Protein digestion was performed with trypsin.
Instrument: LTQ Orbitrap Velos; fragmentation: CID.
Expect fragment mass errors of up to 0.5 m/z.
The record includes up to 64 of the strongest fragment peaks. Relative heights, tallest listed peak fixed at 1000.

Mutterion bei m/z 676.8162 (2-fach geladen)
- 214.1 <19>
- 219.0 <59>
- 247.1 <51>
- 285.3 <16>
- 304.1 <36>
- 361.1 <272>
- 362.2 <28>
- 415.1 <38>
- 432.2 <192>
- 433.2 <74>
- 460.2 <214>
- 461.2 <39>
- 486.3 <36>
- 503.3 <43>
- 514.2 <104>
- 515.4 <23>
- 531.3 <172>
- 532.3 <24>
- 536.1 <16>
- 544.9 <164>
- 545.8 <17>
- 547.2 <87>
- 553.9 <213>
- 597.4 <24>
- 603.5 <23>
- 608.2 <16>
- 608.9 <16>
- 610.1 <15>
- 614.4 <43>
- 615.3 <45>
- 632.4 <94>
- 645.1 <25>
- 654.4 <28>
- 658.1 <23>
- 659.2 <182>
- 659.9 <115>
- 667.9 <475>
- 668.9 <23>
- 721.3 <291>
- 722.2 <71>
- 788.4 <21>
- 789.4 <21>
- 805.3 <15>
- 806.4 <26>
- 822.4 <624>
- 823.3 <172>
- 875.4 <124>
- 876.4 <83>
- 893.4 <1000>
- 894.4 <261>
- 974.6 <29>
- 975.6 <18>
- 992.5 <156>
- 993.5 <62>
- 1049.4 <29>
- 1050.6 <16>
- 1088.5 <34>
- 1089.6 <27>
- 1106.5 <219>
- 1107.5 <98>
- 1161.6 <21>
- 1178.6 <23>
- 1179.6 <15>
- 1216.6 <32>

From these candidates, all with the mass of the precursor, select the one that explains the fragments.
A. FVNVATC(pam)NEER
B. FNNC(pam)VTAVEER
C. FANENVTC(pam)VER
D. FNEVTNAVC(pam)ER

Answer: A
Ion matches (b and y): 18 for A, 7 for B, 5 for C and 7 for D.

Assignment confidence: secure, 99%
Identified fragments: b(2) (247.1), y(2) (304.1), b(3) or y(5)^2 (361.1), y(3)-H2O (415.1), a(4) (432.2), y(3) (433.2), b(4) (460.2), b(4) isotope (461.2), a(5) (503.3), b(5)-NH3 (514.2), b(5)-NH3 isotope (515.4), b(5) (531.3), b(5) isotope (532.3), y(9)-H2O^2 (544.9), y(4) (547.2), y(9)^2 (553.9), y(10)^2 (603.5), b(6)-H2O (614.4), b(6)-NH3 (615.3), b(6) (632.4), precursor-H2O^2 (667.9), y(5) (721.3), y(5) isotope (722.2), b(7)-H2O (788.4), b(7)-NH3 (789.4), y(6)-NH3 (805.3), b(7) (806.4), y(6) (822.4), y(6) isotope (823.3), y(7)-H2O (875.4), y(7) (893.4), y(7) isotope (894.4), y(8)-H2O (974.6), y(8)-H2O isotope (975.6), y(8) (992.5), y(8) isotope (993.5), b(9) (1049.4), b(9) isotope (1050.6), y(9)-H2O (1088.5), y(9) (1106.5), y(9) isotope (1107.5), b(10)-NH3 (1161.6), b(10) (1178.6), b(10) isotope (1179.6)